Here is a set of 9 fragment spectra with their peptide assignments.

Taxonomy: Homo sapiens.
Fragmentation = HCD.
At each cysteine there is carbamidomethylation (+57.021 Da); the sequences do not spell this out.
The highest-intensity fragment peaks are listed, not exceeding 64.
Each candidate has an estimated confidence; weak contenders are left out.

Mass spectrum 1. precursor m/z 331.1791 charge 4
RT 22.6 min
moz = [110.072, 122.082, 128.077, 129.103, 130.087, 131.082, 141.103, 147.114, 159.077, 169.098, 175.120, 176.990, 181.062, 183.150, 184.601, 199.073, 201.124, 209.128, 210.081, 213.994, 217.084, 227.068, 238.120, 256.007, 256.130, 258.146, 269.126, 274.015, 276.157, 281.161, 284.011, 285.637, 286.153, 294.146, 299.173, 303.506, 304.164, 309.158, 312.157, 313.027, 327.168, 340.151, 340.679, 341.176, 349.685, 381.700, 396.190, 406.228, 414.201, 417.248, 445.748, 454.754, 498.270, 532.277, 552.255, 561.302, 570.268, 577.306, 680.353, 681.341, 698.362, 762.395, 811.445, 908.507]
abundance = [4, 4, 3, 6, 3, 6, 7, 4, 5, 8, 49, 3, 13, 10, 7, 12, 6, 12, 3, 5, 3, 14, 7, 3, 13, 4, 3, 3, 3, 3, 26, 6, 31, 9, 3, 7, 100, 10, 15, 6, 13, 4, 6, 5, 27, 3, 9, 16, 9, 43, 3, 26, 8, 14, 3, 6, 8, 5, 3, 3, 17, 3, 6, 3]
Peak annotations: 110.072 [immonium H]; 129.103 [y1-H2O]; 130.087 [y1-NH3]; 141.103 [a2]; 147.114 [y1]; 169.098 [b2]; 238.120 [b3-H2O]; 256.130 [b3]; 258.146 [y2-H2O]; 276.157 [y2]; 299.173 [a4]; 303.506 [y7 3+]; 309.158 [b4-H2O]; 327.168 [b4]; 340.679 [y5-H2O 2+]; 341.176 [y5-NH3 2+]; 349.685 [y5 2+]; 396.190 [b5-H2O]; 406.228 [y6 2+]; 414.201 [b5]; 445.748 [y7-H2O 2+]; 454.754 [y7 2+]; 498.270 [y8 2+]; 552.255 [int HREE]; 561.302 [y4]; 577.306 [y10 2+]; 680.353 [y5-H2O]; 681.341 [y5-NH3]; 698.362 [y5]; 762.395 [int PLHREE]; 811.445 [y6]; 908.507 [y7]
Suggested sequence: PASASPLHREEK
Chance of being right: 99%
Observed mass: 1320.687 Da
Stretches of unproven order: P1-A2, R9-E10

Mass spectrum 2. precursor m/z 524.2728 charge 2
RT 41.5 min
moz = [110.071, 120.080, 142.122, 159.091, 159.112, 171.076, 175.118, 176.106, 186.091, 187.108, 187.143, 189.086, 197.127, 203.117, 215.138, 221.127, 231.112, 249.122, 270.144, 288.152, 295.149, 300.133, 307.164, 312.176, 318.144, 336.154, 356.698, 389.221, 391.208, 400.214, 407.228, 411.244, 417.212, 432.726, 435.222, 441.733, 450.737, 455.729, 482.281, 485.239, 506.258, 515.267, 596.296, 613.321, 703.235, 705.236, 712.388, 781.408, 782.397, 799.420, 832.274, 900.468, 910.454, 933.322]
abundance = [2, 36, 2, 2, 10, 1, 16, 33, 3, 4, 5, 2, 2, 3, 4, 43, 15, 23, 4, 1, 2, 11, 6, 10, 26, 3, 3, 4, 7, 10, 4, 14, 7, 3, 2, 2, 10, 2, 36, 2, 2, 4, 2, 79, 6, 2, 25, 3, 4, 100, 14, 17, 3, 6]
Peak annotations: 110.071 [immonium H]; 120.080 [immonium F]; 159.112 [int SV-CO]; 171.076 [int TS-H2O]; 175.118 [y1]; 187.108 [int SV]; 189.086 [int TS]; 221.127 [a2]; 231.112 [b2-H2O]; 249.122 [b2]; 270.144 [int TSV-H2O]; 288.152 [int TSV]; 295.149 [y2-NH3]; 307.164 [y5 2+]; 312.176 [y2]; 318.144 [b3-H2O]; 336.154 [b3]; 356.698 [y6 2+]; 391.208 [y7-H2O 2+]; 400.214 [y7 2+]; 407.228 [a4]; 411.244 [y3]; 417.212 [b4-H2O]; 435.222 [b4]; 441.733 [y8-H2O 2+]; 450.737 [y8 2+]; 482.281 [y4]; 515.267 [prec-H2O 2+]; 596.296 [y5-NH3]; 613.321 [y5]; 712.388 [y6]; 781.408 [y7-H2O]; 782.397 [y7-NH3]; 799.420 [y7]; 900.468 [y8]
Suggested sequence: FTSVMAVHR
Chance of being right: 99%
Observed mass: 1046.531 Da
Stretches of unproven order: none

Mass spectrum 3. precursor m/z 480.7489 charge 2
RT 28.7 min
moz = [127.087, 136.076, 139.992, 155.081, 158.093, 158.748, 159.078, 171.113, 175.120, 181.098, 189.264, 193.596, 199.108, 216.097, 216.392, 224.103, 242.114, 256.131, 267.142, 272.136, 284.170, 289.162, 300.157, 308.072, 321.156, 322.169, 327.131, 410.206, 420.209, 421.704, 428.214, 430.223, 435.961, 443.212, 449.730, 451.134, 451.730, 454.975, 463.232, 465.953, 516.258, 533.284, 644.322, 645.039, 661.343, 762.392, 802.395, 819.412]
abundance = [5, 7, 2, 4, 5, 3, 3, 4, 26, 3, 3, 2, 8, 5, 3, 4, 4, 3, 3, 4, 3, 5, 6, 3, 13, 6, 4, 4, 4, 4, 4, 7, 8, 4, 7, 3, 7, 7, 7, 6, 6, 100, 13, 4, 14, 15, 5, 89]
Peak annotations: 158.093 [y1-NH3]; 159.078 [int GT]; 171.113 [a2]; 175.120 [y1]; 181.098 [b2-H2O]; 199.108 [b2]; 267.142 [y4 2+]; 272.136 [y2-NH3]; 289.162 [y2]; 300.157 [b3]; 410.206 [y7 2+]; 428.214 [b4]; 516.258 [y4-NH3]; 533.284 [y4]; 644.322 [y5-NH3]; 661.343 [y5]; 762.392 [y6]; 802.395 [y7-NH3]; 819.412 [y7]
Suggested sequence: [Acetyl]-VGTQPFNR
Chance of being right: 99%
Observed mass: 959.483 Da
Stretches of unproven order: P5-F6

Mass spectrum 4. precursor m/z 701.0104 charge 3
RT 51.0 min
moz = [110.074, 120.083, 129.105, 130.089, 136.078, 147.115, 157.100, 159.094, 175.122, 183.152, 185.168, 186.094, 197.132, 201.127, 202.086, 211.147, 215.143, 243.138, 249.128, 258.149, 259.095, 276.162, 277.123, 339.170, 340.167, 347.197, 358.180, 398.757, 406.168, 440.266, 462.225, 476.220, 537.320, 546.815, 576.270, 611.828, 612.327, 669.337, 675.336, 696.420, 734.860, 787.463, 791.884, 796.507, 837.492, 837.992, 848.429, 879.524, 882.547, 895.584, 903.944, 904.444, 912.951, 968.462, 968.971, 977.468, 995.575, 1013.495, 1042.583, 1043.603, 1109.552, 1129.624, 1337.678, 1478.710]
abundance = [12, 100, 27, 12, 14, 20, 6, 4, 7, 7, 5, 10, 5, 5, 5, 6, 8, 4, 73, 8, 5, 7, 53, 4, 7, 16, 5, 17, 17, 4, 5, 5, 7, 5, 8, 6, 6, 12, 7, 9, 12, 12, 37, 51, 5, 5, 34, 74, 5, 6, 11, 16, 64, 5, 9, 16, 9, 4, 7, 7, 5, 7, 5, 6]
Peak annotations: 120.083 [immonium F]; 249.128 [a2]; 277.123 [b2]; 406.168 [b3]; 611.828 [y10 2+]; 612.327 [y10 2+ M+1]; 669.337 [y11 2+]; 734.860 [y12 2+]; 791.884 [y13 2+]; 848.429 [y14 2+]; 903.944 [y15-H2O 2+]; 904.444 [y15-NH3 2+]; 912.951 [y15 2+]; 968.462 [y16-H2O 2+]; 968.971 [b16-H2O 2+]; 977.468 [y16 2+]; 1109.552 [y9]; 1337.678 [y11]
Suggested sequence: FEELNMDLFRSTM[Oxidation]KPVQ
Chance of being right: 90%
Observed mass: 2100.009 Da
Stretches of unproven order: F9-Q17

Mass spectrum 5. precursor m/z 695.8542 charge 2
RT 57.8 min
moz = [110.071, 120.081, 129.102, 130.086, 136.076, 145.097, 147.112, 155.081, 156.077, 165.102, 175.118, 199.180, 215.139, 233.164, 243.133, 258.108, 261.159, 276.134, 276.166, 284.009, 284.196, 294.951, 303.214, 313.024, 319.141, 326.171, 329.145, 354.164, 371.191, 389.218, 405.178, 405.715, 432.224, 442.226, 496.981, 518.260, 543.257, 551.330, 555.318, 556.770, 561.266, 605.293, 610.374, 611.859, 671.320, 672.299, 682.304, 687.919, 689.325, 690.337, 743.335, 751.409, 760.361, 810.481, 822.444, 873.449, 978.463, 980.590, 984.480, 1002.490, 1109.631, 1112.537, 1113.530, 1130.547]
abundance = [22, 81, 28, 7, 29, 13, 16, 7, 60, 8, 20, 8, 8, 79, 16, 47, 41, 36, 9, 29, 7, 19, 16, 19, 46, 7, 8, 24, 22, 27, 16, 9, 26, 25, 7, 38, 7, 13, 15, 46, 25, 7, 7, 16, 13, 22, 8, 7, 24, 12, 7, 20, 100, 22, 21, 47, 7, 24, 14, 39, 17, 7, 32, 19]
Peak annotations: 110.071 [immonium H]; 120.081 [immonium F]; 136.076 [immonium Y]; 156.077 [y1]; 215.139 [int EI-CO]; 233.164 [a2]; 243.133 [int EI]; 258.108 [int QE]; 261.159 [b2]; 276.134 [int FQ]; 319.141 [y2]; 329.145 [int AQE]; 371.191 [int QEI]; 389.218 [b3]; 405.178 [int FQE]; 432.224 [y3]; 442.226 [int QEIA]; 518.260 [b4]; 543.257 [y4-H2O]; 556.770 [y9-H2O 2+]; 561.266 [y4]; 671.320 [y5-H2O]; 672.299 [y5-NH3]; 689.325 [y5]; 743.335 [y6-NH3]; 760.361 [y6]; 873.449 [y7]; 984.480 [y8-H2O]; 1002.490 [y8]; 1112.537 [y9-H2O]; 1113.530 [y9-NH3]; 1130.547 [y9]
Suggested sequence: IFQEIAQELYH
Chance of being right: 99%
Observed mass: 1389.694 Da
Stretches of unproven order: I1-F2

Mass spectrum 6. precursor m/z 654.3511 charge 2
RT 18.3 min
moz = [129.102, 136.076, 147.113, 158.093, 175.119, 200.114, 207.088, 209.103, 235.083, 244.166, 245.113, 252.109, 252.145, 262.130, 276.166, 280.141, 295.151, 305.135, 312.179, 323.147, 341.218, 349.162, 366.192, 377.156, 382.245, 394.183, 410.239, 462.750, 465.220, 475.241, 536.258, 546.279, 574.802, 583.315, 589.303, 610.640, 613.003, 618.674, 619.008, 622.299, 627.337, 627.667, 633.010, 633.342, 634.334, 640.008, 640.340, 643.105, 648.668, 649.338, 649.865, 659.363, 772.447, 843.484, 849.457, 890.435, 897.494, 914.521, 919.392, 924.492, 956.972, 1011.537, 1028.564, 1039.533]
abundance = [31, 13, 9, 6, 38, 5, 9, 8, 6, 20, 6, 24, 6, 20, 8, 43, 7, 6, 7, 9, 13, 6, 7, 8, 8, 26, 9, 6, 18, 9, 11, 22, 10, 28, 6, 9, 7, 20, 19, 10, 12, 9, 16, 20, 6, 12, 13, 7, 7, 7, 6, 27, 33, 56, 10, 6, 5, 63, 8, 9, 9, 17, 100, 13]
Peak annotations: 136.076 [immonium Y]; 158.093 [y1-NH3]; 175.119 [y1]; 209.103 [int AH]; 252.109 [int HN]; 252.145 [a3]; 262.130 [b3-H2O]; 280.141 [b3]; 295.151 [y2-NH3]; 312.179 [y2]; 323.147 [int AHN]; 377.156 [b4-NH3]; 394.183 [b4]; 465.220 [b5]; 475.241 [y3]; 536.258 [b6]; 546.279 [y4]; 574.802 [y10-NH3 2+]; 583.315 [y10 2+]; 649.338 [b7]; 659.363 [y5]; 772.447 [y6]; 843.484 [y7]; 897.494 [y8-NH3]; 914.521 [y8]; 1011.537 [y9-NH3]; 1028.564 [y9]
Suggested sequence: AAHNAALLAYHR
Chance of being right: 99%
Observed mass: 1306.688 Da
Stretches of unproven order: none

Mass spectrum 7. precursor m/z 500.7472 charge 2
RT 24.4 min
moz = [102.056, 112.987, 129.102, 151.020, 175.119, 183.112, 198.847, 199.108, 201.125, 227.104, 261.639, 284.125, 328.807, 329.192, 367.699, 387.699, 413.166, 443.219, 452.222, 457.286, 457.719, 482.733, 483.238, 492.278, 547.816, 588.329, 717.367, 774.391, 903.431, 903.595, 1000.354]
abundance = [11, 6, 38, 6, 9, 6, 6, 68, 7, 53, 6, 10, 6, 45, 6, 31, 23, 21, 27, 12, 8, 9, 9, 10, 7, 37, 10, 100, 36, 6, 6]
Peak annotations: 102.056 [immonium E]; 175.119 [y1]; 199.108 [a2]; 227.104 [b2]; 284.125 [b3]; 329.192 [y3]; 387.699 [y7 2+]; 413.166 [b4]; 443.219 [y8-H2O 2+]; 452.222 [y8 2+]; 457.286 [y4]; 588.329 [y5]; 717.367 [y6]; 774.391 [y7]; 903.431 [y8]
Suggested sequence: PEGEMKPGR
Chance of being right: 99%
Observed mass: 999.480 Da
Stretches of unproven order: P7-G8

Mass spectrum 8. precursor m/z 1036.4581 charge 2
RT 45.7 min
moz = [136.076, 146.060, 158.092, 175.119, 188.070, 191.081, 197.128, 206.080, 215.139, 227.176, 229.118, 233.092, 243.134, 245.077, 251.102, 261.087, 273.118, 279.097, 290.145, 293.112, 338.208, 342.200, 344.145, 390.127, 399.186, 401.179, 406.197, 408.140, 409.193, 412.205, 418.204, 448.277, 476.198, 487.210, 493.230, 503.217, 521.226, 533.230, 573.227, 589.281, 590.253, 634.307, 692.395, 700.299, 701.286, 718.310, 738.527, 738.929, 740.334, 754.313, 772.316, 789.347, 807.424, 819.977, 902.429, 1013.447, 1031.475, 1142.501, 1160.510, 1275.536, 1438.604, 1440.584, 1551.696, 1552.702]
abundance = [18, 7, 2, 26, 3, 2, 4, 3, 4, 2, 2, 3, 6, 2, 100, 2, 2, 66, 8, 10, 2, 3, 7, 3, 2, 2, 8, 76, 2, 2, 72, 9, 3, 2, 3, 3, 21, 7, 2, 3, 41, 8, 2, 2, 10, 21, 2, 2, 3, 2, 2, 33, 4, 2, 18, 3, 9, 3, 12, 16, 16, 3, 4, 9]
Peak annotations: 136.076 [immonium Y]; 158.092 [y1-NH3]; 175.119 [y1]; 215.139 [int EI-CO]; 227.176 [int IL]; 243.134 [int EI]; 245.077 [int DE]; 251.102 [a2]; 261.087 [b2-H2O]; 273.118 [y2-NH3]; 279.097 [b2]; 290.145 [y2]; 293.112 [int YE]; 390.127 [b3-H2O]; 401.179 [y4-NH3]; 406.197 [int YEI]; 408.140 [b3]; 418.204 [y4]; 493.230 [a4]; 503.217 [b4-H2O]; 521.226 [b4]; 533.230 [y5]; 573.227 [y6-NH3]; 590.253 [y6]; 634.307 [b5]; 700.299 [y7-H2O]; 701.286 [y7-NH3]; 718.310 [y7]; 772.316 [y8-NH3]; 789.347 [y8]; 902.429 [y9]; 1031.475 [y10]; 1142.501 [y11-H2O]; 1160.510 [y11]; 1275.536 [y12]; 1438.604 [y13]; 1551.696 [y14]
Suggested sequence: N[Deamidated]YEILYDEELAQGDGADR
Chance of being right: 99%
Observed mass: 2070.902 Da
Stretches of unproven order: N1-Y2, G15-A16

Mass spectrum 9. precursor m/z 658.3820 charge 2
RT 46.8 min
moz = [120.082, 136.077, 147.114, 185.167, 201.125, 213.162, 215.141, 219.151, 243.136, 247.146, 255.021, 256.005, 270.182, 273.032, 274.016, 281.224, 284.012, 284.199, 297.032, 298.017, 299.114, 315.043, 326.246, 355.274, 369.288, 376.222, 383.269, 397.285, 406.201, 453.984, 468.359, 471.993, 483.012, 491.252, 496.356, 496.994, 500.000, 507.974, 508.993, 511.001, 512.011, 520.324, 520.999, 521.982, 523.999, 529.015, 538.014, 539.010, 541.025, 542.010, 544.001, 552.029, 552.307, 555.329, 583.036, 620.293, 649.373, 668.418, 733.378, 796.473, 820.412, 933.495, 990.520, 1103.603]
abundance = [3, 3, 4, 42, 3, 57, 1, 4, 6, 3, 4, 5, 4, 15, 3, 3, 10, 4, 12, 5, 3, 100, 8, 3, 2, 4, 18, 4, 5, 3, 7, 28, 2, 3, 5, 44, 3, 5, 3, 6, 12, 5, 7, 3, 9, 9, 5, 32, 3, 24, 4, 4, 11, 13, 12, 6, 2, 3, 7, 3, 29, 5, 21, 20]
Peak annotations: 147.114 [y1]; 185.167 [a2]; 213.162 [b2]; 284.199 [int LLG]; 326.246 [b3]; 355.274 [a4]; 376.222 [y3]; 383.269 [b4]; 397.285 [int LLGI]; 468.359 [a5]; 491.252 [y4]; 496.356 [b5]; 552.307 [y10 2+]; 620.293 [y5]; 649.373 [prec-H2O 2+]; 733.378 [y6]; 820.412 [y7]; 933.495 [y8]; 990.520 [y9]; 1103.603 [y10]
Suggested sequence: VLLGISLEDTQK
Chance of being right: 99%
Observed mass: 1314.749 Da
Stretches of unproven order: V1-L2, T10-Q11